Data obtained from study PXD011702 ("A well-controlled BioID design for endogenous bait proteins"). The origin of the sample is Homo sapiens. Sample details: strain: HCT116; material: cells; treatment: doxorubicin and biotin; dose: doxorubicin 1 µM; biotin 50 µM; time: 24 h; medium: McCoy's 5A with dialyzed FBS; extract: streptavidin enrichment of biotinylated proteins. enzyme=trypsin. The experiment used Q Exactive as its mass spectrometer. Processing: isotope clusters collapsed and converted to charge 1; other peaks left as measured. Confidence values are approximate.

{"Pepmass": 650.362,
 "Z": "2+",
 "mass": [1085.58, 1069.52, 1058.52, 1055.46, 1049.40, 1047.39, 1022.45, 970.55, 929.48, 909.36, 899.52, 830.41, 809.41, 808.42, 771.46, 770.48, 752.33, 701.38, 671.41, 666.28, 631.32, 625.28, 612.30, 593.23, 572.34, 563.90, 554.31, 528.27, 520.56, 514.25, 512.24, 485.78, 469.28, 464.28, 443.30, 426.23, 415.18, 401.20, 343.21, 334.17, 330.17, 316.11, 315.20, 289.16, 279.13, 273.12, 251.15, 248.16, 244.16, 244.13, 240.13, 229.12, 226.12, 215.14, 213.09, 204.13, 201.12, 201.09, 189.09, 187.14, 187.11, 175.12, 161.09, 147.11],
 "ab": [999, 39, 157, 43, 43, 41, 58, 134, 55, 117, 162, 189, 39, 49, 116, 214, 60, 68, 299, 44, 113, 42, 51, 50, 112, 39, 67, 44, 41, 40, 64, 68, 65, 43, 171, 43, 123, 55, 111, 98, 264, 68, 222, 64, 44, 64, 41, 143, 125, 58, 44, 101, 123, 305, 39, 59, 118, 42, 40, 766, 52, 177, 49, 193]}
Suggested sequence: TLDAEVVEKPAK (confidence 0.99)
Modified residues: none; Calculated monoisotopic mass: 1298.7082 Da; Explained intensity: 60%; From protein: Negative elongation factor A (NELFA, Q9H3P2); Position in protein: 277-288; Species: Homo sapiens; Observed mass: 1298.709 Da; Residues the ladder does not order: T1-L2, P10-A11
Identified fragments: 147.11 -> y_1, 187.14 -> a_2, 201.09 -> internal AE, 201.12 -> y_2-NH3, 215.14 -> b_2, 229.12 -> internal LD, 315.20 -> y_3, 316.11 -> internal DAE, 330.17 -> b_3, 401.20 -> b_4, 415.18 -> internal DAEV, 426.23 -> internal EKPA, 443.30 -> y_4, 485.78 -> y_9²⁺, 512.24 -> b_5-H2O, 572.34 -> y_5, 671.41 -> y_6, 770.48 -> y_7, 899.52 -> y_8, 970.55 -> y_9, 1085.58 -> y_10